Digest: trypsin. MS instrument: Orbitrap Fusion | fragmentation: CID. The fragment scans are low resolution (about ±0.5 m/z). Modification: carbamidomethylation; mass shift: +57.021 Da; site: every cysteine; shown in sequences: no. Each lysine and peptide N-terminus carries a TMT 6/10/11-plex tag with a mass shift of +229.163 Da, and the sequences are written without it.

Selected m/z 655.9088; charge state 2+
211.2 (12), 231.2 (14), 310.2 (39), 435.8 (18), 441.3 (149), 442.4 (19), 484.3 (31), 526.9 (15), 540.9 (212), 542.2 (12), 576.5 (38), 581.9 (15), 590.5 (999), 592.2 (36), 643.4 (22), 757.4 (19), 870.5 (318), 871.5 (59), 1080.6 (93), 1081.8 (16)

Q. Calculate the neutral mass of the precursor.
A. 1309.803 Da; that is (m/z − 1.00728) times 2.

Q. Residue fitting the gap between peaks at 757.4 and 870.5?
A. The spacing of 113.1 matches leucine or isoleucine (L/I), whose residue mass is 113.1.

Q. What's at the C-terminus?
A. The residue is leucine or isoleucine (L/I).

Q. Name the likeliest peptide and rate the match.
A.
* QWVNLPLVL | 99%

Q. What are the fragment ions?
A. 231.2 = y2; 441.3 = y4; 442.4 = y4 isotope; 643.4 = b3; 757.4 = b4; 870.5 = b5; 871.5 = b5 isotope; 1080.6 = b7; 1081.8 = b7 isotope

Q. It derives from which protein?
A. D-tagatose-1,6-bisphosphate aldolase subunit GatY (gatY, Q8X4R2), residues 199 to 207.

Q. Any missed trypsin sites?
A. None were missed.